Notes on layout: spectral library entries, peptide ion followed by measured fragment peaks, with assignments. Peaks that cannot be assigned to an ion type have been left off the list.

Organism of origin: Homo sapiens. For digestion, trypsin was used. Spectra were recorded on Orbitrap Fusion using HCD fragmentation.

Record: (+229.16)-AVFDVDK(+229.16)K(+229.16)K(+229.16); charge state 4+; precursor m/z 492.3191
435.634 999 y5+++
662.372 674 b4
230.170 636 whole tag
364.269 528 y3+++
376.276 397 y1
876.469 311 b6
556.022 202 y8+++
120.081 133 Imm-F
301.207 123 b1
400.277 107 b2
783.998 100 y7++
523.336 85 y7+++ 13C
710.463 81 y6++
522.998 79 y7+++
487.817 50 p-H2O++++
547.346 46 b3
273.213 45 a1
652.947 43 y5++
P(correct): 0.95

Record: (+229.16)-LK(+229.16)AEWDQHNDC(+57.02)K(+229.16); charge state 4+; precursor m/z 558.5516
601.353 999 b6++
665.384 543 b7++
110.071 482 Imm-H
554.295 423 p-NH3++++
765.377 415 y4
554.547 337 p-NH3++++ 13C
651.334 308 y3
230.170 253 whole tag
376.276 250 y1
536.306 249 y2
507.239 154 y6-NH3++
450.800 110 b4++
506.746 107 y6-H2O++
554.047 104 p-H2O++++
451.721 101 y5++
565.966 93 b10+++
748.351 82 y4-NH3
527.627 80 b9+++
515.749 64 y6++
734.416 59 b8++ 13C
489.612 58 b8+++
733.914 56 b8++
101.071 43 Imm-Q
543.840 41 b5++
343.255 40 b1
P(correct): 0.99

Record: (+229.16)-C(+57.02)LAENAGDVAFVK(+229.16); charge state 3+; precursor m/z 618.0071
1060.494 999 b8
622.413 986 y3
693.451 810 y4
376.276 793 y1
475.344 779 y2
703.365 475 b4
574.323 448 b3
817.409 446 b5
503.285 185 b2
244.093 177 internal EN
120.081 158 Imm-F
230.170 120 whole tag
888.446 112 b6
358.136 98 internal NAGD
945.467 85 b7
792.524 69 y5
1230.600 65 b10
390.201 64 b1
1043.470 61 b8-NH3
191.118 57 internal AF-CO
964.569 50 y7
1159.564 50 b9
226.082 46 internal EN-H2O
907.547 46 y6
219.149 45 internal FV-CO
186.087 42 internal NA
187.108 40 internal DV-CO
219.113 34 internal AF
928.445 30 b7-NH3
675.369 26 y11++
102.055 26 Imm-E
799.400 24 b5-H2O
315.130 24 internal AEN
272.124 24 internal GDV
158.092 22 internal NA-CO
171.113 22 internal VA
215.103 21 internal DV
1042.478 20 b8-H2O
343.161 19 internal AGDV
789.413 19 a5
286.140 18 internal DVA
800.387 18 b5-NH3
201.087 17 internal AE
546.331 16 a3
247.144 15 internal FV
311.710 15 y3++
318.181 15 internal VAF
143.118 14 internal VA-CO
P(correct): 0.99